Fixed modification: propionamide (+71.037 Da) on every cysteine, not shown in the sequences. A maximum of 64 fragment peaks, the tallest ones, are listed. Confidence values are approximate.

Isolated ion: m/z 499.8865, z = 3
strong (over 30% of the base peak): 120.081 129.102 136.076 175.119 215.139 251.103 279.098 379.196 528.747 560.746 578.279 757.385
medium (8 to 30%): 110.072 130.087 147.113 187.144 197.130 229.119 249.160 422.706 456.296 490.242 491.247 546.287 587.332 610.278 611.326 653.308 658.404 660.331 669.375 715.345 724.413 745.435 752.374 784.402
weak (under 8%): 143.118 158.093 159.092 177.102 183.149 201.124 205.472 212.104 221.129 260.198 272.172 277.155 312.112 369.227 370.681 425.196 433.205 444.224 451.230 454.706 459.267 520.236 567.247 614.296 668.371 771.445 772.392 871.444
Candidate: DYVPDRM[Oxidation]DWER
Probability correct: 0.99
Alternatives: -
Calculated mass: 1496.6354 Da
Mass error: +1.5 ppm
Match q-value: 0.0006
Protein: YLP motif-containing protein 1 (YLPM1, P49750)
Protein positions: 1388-1398
Species: Homo sapiens
Annotated peaks: 136.076 immonium Y, 158.093 y1-NH3, 159.092 immonium W, 175.119 y1, 251.103 a2, 279.098 b2, 422.706 y6-CH4SO^2, 454.706 y6^2, 490.242 y3, 528.747 y8-CH4SO^2, 560.746 y8^2, 578.279 y9-CH4SO^2, 610.278 y9^2

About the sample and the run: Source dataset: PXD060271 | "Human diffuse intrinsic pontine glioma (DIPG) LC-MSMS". The sample derives from Homo sapiens. Protease for the digest: trypsin. Spectra were acquired by HCD fragmentation; the instrument was Q Exactive HF.